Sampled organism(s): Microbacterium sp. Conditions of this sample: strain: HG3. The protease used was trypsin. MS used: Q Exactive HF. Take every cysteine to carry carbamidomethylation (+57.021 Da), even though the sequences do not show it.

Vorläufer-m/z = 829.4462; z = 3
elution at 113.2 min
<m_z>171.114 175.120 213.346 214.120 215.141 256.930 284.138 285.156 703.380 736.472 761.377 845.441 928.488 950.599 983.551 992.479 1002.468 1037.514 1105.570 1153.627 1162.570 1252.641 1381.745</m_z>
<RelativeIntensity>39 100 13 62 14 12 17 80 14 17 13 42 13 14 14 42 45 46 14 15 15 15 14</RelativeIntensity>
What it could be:
#1 AGLLHAYLSGLGVEIM[+15.9949]AASDNVLR, 90%
Molecular formula: C109H180N30O34S
Calculated mass: 2485.2999 Da
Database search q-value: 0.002
Residues whose order the peaks leave open: A1-G10, L11-G12, V13-E14, S19-L23
Fragment annotation: y1 at 175.120, y6 at 703.380, y8 at 845.441, y9-CH4SO at 928.488, b10 at 983.551, y9 at 992.479, y10 at 1105.570, b12 at 1153.627, b14 at 1381.745